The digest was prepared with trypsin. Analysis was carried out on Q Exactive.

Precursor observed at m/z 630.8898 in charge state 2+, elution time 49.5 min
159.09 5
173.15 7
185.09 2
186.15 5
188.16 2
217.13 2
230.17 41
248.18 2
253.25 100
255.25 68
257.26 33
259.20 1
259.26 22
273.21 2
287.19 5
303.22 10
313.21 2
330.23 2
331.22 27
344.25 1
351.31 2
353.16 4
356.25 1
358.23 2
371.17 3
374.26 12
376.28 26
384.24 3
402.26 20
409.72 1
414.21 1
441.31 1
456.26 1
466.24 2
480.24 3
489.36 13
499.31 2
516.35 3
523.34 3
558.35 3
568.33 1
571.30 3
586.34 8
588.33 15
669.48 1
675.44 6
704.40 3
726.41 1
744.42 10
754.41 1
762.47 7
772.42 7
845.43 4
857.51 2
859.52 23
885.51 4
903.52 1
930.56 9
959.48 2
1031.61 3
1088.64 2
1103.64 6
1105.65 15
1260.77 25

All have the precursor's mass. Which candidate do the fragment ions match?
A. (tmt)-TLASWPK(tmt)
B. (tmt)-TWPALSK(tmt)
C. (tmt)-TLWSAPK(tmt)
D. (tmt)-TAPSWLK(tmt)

Best fit: D
Looking at matched b and y ions, we get 4 for A, 4 for B, 4 for C and 12 for D.

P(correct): 0.99
Peak annotations: immonium W 159.09, intact tag 230.17, a1 303.22, b1 331.22, int PSW-H2O 353.16, int PSW 371.17, a2 374.26, y1 376.28, b2-H2O 384.24, b2 402.26, y2 489.36, b3 499.31, a4 558.35, b4-H2O 568.33, b4 586.34, y3 675.44, a5 744.42, b5-H2O 754.41, y4 762.47, b5 772.42, a6 857.51, y5 859.52, b6 885.51, y6 930.56, precursor 1260.77